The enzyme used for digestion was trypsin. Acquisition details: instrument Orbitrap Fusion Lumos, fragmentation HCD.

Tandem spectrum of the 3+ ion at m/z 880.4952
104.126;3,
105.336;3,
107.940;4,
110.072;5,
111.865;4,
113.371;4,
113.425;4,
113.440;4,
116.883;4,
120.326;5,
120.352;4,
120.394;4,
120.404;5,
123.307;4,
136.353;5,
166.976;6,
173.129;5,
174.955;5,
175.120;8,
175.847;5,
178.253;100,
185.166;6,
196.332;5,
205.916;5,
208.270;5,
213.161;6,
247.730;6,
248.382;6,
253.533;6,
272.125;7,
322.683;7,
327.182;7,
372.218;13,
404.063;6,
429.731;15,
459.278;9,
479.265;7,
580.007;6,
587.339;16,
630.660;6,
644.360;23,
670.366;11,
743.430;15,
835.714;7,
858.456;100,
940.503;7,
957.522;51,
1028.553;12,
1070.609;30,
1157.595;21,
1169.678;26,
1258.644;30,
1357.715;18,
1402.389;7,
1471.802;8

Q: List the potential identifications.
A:
#1 [TMT6plex]-GTAQGVDVLVIVTEASTVSAHTVR	99%

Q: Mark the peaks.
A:
- Imm-H, 110.07
- y1, 175.12
- int. VL-CO, 185.17
- int. VL, 213.16
- int. GVD, 272.13
- b3, 459.28
- y9(2+), 479.27
- b4, 587.34
- b5, 644.36
- y6, 670.37
- b6, 743.43
- b7, 858.46
- b8-NH3, 940.50
- b8, 957.52
- y10, 1028.55
- b9, 1070.61
- y11, 1157.60
- b10, 1169.68
- y12, 1258.64
- y13, 1357.72